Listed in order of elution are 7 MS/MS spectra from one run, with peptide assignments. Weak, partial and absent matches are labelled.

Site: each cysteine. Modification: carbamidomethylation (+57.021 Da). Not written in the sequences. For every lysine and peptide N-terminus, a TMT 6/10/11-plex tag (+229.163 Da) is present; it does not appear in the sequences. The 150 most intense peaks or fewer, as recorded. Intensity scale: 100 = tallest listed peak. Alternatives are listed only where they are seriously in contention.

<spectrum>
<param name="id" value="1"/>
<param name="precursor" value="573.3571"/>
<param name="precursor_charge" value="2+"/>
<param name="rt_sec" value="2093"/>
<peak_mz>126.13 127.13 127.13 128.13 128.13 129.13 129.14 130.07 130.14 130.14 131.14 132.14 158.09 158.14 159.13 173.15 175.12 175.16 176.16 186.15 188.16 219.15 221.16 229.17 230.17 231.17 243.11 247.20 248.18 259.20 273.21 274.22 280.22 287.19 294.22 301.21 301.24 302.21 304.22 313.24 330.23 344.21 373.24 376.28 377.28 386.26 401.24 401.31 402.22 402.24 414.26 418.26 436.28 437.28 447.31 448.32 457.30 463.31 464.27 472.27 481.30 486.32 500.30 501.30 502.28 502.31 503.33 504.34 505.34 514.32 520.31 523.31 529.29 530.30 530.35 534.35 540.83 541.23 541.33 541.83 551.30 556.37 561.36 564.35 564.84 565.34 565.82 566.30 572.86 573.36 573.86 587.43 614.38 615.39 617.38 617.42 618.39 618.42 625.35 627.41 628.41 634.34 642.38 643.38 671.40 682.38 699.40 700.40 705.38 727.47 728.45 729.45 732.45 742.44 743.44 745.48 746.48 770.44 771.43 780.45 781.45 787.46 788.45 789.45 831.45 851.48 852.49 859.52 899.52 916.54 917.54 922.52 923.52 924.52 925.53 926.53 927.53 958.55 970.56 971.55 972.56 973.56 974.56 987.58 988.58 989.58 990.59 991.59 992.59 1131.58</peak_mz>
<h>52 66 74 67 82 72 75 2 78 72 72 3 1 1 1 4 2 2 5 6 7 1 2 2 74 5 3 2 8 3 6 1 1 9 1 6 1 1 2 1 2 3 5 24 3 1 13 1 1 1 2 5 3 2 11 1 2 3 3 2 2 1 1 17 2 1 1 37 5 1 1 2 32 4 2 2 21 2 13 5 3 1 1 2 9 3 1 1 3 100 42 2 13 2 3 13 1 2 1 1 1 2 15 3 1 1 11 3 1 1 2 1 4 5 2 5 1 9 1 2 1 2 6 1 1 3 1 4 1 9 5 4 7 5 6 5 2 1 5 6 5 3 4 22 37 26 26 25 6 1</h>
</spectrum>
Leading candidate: GNQIGAK (very high)
Calculated monoisotopic mass: 1144.6970 Da
Bonds covered: 6 of 6
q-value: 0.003
Precursor neutral mass: 1144.700 Da
Order not shown by the fragments: none
Ions assigned:
y1	376.28
y2	447.31
y3	504.34
y4	617.42
y5	745.48
y5++	373.24
y6	859.52
b1	287.19
b2	401.24
b3	529.29
b4	642.38
b5	699.40
b6	770.44
y3-H2O	486.32
y5-NH3	728.45
b4-NH3	625.35
b5-NH3	682.38
a1	259.20
a3	501.30
a4	614.38
a5	671.40
a6	742.44
precursor-H2O++	564.35
precursor-NH3++	564.84
precursor++	573.36
whole tag	230.17
reporter	126.13
reporter	127.13
reporter	127.13
reporter	128.13
reporter	128.13
reporter	129.13
reporter	129.14
reporter	130.14
reporter	130.14
reporter	131.14
reporter iso1	132.14
whole tag iso1	231.17
y1 iso1	377.28
b2 iso1	402.24
y2 iso1	448.32
a3 iso1	502.31
y3 iso1	505.34
b3 iso1	530.30
precursor-NH3++ iso1	565.34
precursor++ iso1	573.86
a4 iso1	615.39
y4 iso1	618.42
b4 iso1	643.38
b5 iso1	700.40
y5-NH3 iso1	729.45
a6 iso1	743.44
y5 iso1	746.48

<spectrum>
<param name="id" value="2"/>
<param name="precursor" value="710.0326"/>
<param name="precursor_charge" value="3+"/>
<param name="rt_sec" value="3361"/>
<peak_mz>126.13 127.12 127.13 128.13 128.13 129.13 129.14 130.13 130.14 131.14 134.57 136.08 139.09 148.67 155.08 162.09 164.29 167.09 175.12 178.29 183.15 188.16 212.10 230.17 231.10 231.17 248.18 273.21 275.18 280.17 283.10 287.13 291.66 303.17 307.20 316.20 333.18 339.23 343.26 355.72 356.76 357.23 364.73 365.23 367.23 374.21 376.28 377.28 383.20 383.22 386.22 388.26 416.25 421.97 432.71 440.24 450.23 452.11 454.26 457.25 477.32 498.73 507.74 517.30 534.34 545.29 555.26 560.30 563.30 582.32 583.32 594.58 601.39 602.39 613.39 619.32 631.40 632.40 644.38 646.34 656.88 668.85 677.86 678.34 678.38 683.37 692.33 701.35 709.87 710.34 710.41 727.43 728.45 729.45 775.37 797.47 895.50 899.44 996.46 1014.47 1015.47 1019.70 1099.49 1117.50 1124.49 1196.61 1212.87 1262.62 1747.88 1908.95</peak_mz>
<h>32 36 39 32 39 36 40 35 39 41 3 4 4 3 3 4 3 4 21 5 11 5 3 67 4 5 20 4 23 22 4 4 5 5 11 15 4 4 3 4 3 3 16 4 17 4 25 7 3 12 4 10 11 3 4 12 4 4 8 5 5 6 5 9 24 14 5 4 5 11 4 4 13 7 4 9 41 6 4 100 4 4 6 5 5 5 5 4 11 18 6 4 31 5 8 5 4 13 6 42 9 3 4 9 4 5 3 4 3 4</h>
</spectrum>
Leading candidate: HSQTTDDP[Oxidation]LCPPGTK (moderate)
Precursor neutral mass: 2127.076 Da
Ions assigned:
y1	376.28
y2	477.32
y3	534.34
y4	631.40
y4++	316.20
y5	728.45
y5++	364.73
b1	367.23
b2	454.26
b3	582.32
b3++	291.66
b4	683.37
b6	899.44
b6++	450.23
b7	1014.47
b7++	507.74
y4-H2O	613.39
y4-H2O++	307.20
y5-H2O++	355.72
b4-H2O++	333.18
b7-H2O	996.46
b7-H2O++	498.73
b8-H2O++	555.26
a1	339.23
whole tag	230.17
reporter	126.13
reporter	127.12
reporter	127.13
reporter	128.13
reporter	128.13
reporter	129.13
reporter	129.14
reporter	130.13
reporter	130.14
reporter	131.14
whole tag iso1	231.17
y5++ iso1	365.23
y1 iso1	377.28
b3 iso1	583.32
y4 iso1	632.40
y5 iso1	729.45
b7 iso1	1015.47

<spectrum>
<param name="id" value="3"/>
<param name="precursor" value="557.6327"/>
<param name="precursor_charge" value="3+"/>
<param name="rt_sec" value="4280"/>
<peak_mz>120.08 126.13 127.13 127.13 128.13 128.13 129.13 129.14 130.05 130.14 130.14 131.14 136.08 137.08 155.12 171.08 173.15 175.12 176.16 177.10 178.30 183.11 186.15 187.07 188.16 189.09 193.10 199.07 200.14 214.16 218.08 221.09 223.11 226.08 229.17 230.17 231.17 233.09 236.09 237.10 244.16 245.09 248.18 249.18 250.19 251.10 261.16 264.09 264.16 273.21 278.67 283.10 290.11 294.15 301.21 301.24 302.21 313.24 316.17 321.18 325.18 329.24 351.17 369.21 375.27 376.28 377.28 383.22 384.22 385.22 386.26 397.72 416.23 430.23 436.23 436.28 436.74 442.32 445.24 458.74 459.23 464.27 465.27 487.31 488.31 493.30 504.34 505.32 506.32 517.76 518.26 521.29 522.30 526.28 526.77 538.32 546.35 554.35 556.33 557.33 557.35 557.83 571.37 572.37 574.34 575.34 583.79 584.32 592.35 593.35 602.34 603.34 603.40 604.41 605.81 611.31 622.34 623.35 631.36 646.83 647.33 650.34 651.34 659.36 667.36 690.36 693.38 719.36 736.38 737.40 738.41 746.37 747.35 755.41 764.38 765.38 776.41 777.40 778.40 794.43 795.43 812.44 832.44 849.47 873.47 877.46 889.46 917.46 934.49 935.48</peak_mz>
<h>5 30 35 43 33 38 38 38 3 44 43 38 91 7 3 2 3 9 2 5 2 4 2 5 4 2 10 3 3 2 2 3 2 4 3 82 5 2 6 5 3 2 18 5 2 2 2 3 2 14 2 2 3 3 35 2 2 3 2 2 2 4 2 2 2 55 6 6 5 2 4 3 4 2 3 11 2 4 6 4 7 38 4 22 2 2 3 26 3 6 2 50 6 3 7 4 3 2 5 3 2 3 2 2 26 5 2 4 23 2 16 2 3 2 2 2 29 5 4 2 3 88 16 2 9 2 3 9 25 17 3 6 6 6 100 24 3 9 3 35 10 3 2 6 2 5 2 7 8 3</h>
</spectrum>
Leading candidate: AYGENIGYS[Dehydrated]EK (moderate)
Precursor neutral mass: 1669.876 Da
Ions assigned:
y1	376.28
y2	505.32
y3	574.34
y4	737.40
y4++	369.21
y5	794.43
y5++	397.72
b1	301.21
b2	464.27
b3	521.29
b4	650.34
b5	764.38
b6	877.46
b7	934.49
y2-H2O	487.31
y2-H2O++	244.16
y3-H2O	556.33
y3-H2O++	278.67
y5-H2O	776.41
y5-NH3	777.40
b5-H2O	746.37
b5-NH3	747.35
b7-NH3	917.46
a1	273.21
a2	436.28
a3	493.30
a4	622.34
a5	736.38
a6	849.47
internal S[Dehydrated]E-CO	171.08
internal GE	187.07
internal YG-CO	193.10
internal S[Dehydrated]E	199.07
internal YG	221.09
internal YS[Dehydrated]	233.09
internal GYS[Dehydrated]	290.11
immonium Y	136.08
whole tag	230.17
reporter	126.13
reporter	127.13
reporter	127.13
reporter	128.13
reporter	128.13
reporter	129.13
reporter	129.14
reporter	130.14
reporter	130.14
reporter	131.14
immonium Y iso1	137.08
whole tag iso1	231.17
b1 iso1	302.21
y1 iso1	377.28
b2 iso1	465.27
y2-H2O iso1	488.31
y2 iso1	506.32
b3 iso1	522.30
y3 iso1	575.34
a4 iso1	623.35
b4 iso1	651.34
y4 iso1	738.41
b5 iso1	765.38
y5-NH3 iso1	778.40
y5 iso1	795.43

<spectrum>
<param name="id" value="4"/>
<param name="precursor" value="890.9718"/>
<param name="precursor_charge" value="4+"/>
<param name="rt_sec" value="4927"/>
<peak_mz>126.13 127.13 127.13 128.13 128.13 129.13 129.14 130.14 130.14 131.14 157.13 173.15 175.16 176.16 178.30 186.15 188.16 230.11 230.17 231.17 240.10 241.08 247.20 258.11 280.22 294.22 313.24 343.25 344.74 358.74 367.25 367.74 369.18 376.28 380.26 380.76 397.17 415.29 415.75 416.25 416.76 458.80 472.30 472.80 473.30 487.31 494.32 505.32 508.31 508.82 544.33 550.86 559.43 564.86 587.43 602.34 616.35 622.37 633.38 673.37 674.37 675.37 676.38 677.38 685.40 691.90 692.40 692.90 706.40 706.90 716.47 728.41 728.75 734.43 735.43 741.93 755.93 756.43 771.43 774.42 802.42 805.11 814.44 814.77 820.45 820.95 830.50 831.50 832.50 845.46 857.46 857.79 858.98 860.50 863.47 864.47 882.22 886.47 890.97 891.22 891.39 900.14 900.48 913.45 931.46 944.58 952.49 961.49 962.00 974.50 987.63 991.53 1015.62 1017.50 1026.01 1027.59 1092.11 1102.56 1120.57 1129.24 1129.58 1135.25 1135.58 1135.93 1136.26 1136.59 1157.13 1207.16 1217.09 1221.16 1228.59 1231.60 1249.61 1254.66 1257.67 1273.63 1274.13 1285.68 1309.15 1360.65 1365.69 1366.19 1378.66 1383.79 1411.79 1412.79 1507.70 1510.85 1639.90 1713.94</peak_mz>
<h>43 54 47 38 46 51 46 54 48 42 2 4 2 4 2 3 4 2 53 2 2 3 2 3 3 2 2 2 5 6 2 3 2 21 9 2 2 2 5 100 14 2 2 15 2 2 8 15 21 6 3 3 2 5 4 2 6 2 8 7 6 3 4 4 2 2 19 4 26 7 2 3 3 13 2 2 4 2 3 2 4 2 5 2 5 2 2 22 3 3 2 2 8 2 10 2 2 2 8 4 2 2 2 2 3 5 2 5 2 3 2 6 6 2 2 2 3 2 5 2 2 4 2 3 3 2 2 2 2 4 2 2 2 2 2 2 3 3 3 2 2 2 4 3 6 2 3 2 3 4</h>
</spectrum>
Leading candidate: KEDIAIN[Ammonia-loss]GEVEGKEEEEQETQEK (moderate)
Precursor neutral mass: 3559.858 Da
Ions assigned:
y1	376.28
y2	505.32
y3	633.38
y4	734.43
y5	863.47
y6	991.53
y7	1120.57
y8	1249.61
y9	1378.66
y10	1507.70
y12++	961.49
y13++	1026.01
y17++	1217.09
y18++	1273.63
y19++	1309.15
y20++	1365.69
b1	587.43
b1++	294.22
b2	716.47
b2++	358.74
b3	831.50
b3++	416.25
b4	944.58
b4++	472.80
b5	1015.62
b5++	508.31
b6++	564.86
b9	1411.79
b9++	706.40
b10	1510.85
b10++	755.93
b11	1639.90
b11++	820.45
b13++	1027.59
b13+++	685.40
b14++	1092.11
b14+++	728.41
b15+++	771.43
b16++	1221.16
b16+++	814.44
b17++	1285.68
b18+++	900.14
y2-H2O	487.31
y3-NH3	616.35
y5-H2O	845.46
y6-NH3	974.50
y7-H2O	1102.56
y8-H2O	1231.60
y9-H2O	1360.65
y12-H2O++	952.49
y13-NH3++	1017.50
a1	559.43
a5	987.63
a9	1383.79
precursor-H2O++++	886.47
precursor++++	890.97
internal TQ	230.11
internal EQ-H2O	240.10
internal EQ	258.11
internal IN[Ammonia-loss]GE	397.17
internal GK	415.29
internal EGK	544.33
internal EGKE	673.37
whole tag	230.17
reporter	126.13
reporter	127.13
reporter	127.13
reporter	128.13
reporter	128.13
reporter	129.13
reporter	129.14
reporter	130.14
reporter	130.14
reporter	131.14
whole tag iso1	231.17
b3++ iso1	416.76
b4++ iso1	473.30
b5++ iso1	508.82
internal EGKE iso1	674.37
internal EGKE iso2	675.37
b9++ iso1	706.90
b14+++ iso1	728.75
y4 iso1	735.43
b10++ iso1	756.43
b16+++ iso1	814.77
b11++ iso1	820.95
b3 iso1	832.50
y5 iso1	864.47
precursor++++ iso1	891.22
b18+++ iso1	900.48
y12++ iso1	962.00
y18++ iso1	1274.13
y20++ iso1	1366.19
b9 iso1	1412.79

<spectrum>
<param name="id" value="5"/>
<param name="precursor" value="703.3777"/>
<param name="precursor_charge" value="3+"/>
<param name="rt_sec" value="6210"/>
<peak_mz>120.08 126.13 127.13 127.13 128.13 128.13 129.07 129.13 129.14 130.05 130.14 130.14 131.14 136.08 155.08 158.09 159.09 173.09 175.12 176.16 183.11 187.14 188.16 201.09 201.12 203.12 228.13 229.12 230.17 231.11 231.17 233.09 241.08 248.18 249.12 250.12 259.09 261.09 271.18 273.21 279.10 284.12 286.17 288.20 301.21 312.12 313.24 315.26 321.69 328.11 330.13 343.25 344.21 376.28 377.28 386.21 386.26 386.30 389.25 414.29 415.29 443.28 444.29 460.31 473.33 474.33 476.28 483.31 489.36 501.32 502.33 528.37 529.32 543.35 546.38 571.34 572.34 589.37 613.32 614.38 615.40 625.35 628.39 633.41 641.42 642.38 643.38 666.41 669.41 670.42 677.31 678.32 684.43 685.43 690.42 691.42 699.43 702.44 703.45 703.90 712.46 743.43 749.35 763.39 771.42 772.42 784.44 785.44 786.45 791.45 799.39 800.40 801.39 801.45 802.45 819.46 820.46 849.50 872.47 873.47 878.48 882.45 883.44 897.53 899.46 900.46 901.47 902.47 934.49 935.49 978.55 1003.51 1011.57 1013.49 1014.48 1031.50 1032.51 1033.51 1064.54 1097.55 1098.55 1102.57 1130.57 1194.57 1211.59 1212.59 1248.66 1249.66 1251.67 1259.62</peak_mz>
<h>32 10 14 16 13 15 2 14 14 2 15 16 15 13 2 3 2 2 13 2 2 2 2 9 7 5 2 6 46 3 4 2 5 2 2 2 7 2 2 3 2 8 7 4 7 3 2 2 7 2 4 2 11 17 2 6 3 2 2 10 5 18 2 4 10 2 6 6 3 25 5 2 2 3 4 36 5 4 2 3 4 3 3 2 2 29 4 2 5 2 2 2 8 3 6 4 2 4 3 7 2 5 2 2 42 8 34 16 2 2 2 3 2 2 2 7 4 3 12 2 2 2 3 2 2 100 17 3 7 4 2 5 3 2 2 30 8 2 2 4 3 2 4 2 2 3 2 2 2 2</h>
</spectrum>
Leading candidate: NVQAEEMVEFS[Dehydrated]SGLK (moderate) or NVQAEEMVEFSS[Dehydrated]GLK (very low)
Species: Mus musculus
Precursor neutral mass: 2107.111 Da
Ions assigned for the leading candidate:
y1	376.28
y2	489.36
y3	546.38
y4	633.41
y6	849.50
y7	978.55
b1	344.21
b2	443.28
b3	571.34
b4	642.38
b5	771.42
b6	900.46
b7	1031.50
b8	1130.57
b9	1259.62
y3-H2O	528.37
y4-H2O	615.40
y5-H2O	684.43
b4-NH3	625.35
b6-H2O	882.45
b6-NH3	883.44
b7-H2O	1013.49
b7-NH3	1014.48
a2	415.29
a3	543.35
a4	614.38
a5	743.43
a6	872.47
a7	1003.51
internal AE-CO	173.09
internal AE	201.09
internal VE-CO	201.12
internal MV-CO	203.12
internal VQ	228.13
internal VE	229.12
internal MV	231.11
internal EE-H2O	241.08
internal EE	259.09
internal EM	261.09
internal AEE-H2O	312.12
internal AEE	330.13
immonium F	120.08
whole tag	230.17
reporter	126.13
reporter	127.13
reporter	127.13
reporter	128.13
reporter	128.13
reporter	129.13
reporter	129.14
reporter	130.14
reporter	130.14
reporter	131.14
whole tag iso1	231.17
y1 iso1	377.28
b2 iso1	444.29
b3 iso1	572.34
b4 iso1	643.38
y5-H2O iso1	685.43
b5 iso1	772.42
a6 iso1	873.47
b6 iso1	901.47
b6 iso2	902.47
b7 iso1	1032.51
b7 iso2	1033.51

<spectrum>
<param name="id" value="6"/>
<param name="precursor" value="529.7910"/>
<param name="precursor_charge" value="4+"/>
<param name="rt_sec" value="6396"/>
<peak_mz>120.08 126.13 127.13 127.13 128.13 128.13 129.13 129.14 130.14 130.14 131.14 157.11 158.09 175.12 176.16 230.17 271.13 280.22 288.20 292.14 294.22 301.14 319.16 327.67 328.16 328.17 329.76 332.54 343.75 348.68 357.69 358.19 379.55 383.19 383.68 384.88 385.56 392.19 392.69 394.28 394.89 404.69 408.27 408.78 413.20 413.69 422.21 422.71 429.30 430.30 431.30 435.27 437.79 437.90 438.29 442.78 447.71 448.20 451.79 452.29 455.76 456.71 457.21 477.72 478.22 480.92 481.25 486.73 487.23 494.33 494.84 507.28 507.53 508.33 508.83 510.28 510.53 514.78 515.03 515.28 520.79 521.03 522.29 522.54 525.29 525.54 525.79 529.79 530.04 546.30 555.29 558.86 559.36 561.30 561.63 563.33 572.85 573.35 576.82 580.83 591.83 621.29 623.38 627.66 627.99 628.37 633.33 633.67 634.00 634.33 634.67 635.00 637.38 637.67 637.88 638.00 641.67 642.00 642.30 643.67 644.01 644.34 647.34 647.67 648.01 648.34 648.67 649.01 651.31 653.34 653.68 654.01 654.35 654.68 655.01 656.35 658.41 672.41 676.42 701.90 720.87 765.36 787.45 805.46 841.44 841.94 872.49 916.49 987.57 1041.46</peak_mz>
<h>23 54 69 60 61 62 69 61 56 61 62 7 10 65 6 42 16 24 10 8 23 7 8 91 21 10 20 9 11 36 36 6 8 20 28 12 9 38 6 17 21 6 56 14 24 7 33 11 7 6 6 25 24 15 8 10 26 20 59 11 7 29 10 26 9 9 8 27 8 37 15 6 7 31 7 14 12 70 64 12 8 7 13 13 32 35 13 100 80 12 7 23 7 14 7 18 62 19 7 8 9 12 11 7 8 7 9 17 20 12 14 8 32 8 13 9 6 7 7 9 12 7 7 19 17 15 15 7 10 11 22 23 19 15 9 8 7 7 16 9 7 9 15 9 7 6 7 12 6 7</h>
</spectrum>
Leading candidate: KVESLEEEIQFLR and a calcium ion in place of two protons (+37.947 Da), position not fixed by the fragments (high)
Species: Mus musculus
Precursor neutral mass: 2115.135 Da
Ions assigned:
y1	175.12
y2	288.20
y3	435.27
y4	563.33
y5	676.42
y6++	422.21
y7++	486.73
y10++	651.31
y12++	765.36
y12++++	383.19
b1++	294.22
b2++	343.75
b3++	408.27
b4++	451.79
b5++	508.33
b6++	572.85
b7++	637.38
b8++	720.87
b10++	841.44
y1-H2O	157.11
y1-NH3	158.09
y4-NH3	546.30
y6-H2O++	413.20
y6-NH3++	413.69
y7-H2O++	477.72
y10-H2O++	642.30
b4-H2O++	442.78
b7-H2O++	628.37
precursor-H2O++++	525.29
precursor-NH3++++	525.54
precursor++++	529.79
immonium F	120.08
whole tag	230.17
reporter	126.13
reporter	127.13
reporter	127.13
reporter	128.13
reporter	128.13
reporter	129.13
reporter	129.14
reporter	130.14
reporter	130.14
reporter	131.14
b3++ iso1	408.78
y6++ iso1	422.71
b4++ iso1	452.29
y7-H2O++ iso1	478.22
y7++ iso1	487.23
b5++ iso1	508.83
precursor-NH3++++ iso1	525.79
precursor++++ iso1	530.04
b6++ iso1	573.35
b7++ iso1	637.88
b10++ iso1	841.94

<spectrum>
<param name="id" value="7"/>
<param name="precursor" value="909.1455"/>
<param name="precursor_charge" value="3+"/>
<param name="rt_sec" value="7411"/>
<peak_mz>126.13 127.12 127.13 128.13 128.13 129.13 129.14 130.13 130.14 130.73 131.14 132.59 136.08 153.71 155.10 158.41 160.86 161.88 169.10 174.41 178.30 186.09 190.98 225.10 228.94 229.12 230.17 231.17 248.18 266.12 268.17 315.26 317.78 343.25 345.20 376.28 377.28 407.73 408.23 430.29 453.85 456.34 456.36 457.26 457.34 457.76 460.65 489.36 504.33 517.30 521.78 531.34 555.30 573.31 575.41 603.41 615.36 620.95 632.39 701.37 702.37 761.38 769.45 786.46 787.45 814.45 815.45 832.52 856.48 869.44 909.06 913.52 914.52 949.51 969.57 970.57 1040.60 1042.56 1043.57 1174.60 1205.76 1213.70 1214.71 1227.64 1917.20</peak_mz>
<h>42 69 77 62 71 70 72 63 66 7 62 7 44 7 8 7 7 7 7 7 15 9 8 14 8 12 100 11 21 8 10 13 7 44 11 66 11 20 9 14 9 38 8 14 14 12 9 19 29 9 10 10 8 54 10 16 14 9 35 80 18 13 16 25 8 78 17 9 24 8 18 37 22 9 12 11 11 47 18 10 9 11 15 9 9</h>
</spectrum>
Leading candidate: DLDQLVEMANYYALSHQQK via the M+1 peak (very high)
Calculated monoisotopic mass: 2723.3994 Da
Bonds covered: 13 of 18
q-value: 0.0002
Species: Mus musculus
Precursor neutral mass: 2724.415 Da (M+1 peak)
Order not shown by the fragments: L2-D3, M8-Y12
Ions assigned:
y1	376.28
y2	504.33
y3	632.39
y4	769.45
y5	856.48
y6	969.57
y7	1040.60
b1	345.20
b3	573.31
b4	701.37
b5	814.45
b6	913.52
b7	1042.56
y3-NH3	615.36
b3-H2O	555.30
a2	430.29
a5	786.46
internal AN	186.09
internal SH	225.10
internal LD	229.12
internal HQ	266.12
immonium Y	136.08
whole tag	230.17
reporter	126.13
reporter	127.12
reporter	127.13
reporter	128.13
reporter	128.13
reporter	129.13
reporter	129.14
reporter	130.13
reporter	130.14
reporter	131.14
whole tag iso1	231.17
y1 iso1	377.28
b4 iso1	702.37
b5 iso1	815.45
b6 iso1	914.52
y6 iso1	970.57
b7 iso1	1043.57

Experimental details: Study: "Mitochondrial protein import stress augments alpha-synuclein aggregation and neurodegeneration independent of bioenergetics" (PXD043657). The sample material stems from Mus musculus. The sample: material: spinal cord, Triton X-100 insoluble fraction; extract: 0.5% Triton X-100 insoluble fraction. The digest was prepared with trypsin. Measurements were performed with Orbitrap Fusion Lumos as the instrument.